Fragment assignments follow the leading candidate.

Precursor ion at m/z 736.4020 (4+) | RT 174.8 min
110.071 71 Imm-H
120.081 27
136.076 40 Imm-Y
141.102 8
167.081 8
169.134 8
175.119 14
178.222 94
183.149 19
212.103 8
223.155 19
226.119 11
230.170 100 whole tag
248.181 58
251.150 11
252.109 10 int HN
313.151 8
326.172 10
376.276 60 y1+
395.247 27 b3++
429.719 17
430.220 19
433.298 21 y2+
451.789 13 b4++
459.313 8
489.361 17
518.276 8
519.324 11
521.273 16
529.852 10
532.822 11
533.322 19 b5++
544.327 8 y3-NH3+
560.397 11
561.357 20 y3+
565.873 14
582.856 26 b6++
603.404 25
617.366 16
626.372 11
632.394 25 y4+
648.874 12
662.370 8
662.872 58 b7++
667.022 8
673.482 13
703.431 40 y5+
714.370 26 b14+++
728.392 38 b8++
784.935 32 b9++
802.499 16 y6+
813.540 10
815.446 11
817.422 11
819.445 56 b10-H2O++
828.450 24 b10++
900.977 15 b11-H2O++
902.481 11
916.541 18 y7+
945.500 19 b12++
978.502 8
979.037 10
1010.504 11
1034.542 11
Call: [+229.1629]-K[+229.1629]SDIYVC[+57.0215]MISYAHNVAAQGK[+229.1629]
Probability: 99%
Formula: C122[13C]12H215N30[15N]3O36S2; Monoisotopic mass: 2941.5763 Da; Explained intensity: 56%; Source protein: Rab GDP dissociation inhibitor alpha (Gdi1, P50396); Protein positions: 329-348; Taxon: Mus musculus; Residues whose order the peaks leave open: K1-D3, Y11-A12

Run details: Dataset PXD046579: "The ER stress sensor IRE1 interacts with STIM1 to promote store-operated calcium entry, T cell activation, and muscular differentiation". The sample material stems from Mus musculus. Protease for the digest: trypsin. Which instrument and fragmentation? Orbitrap Fusion Lumos and HCD.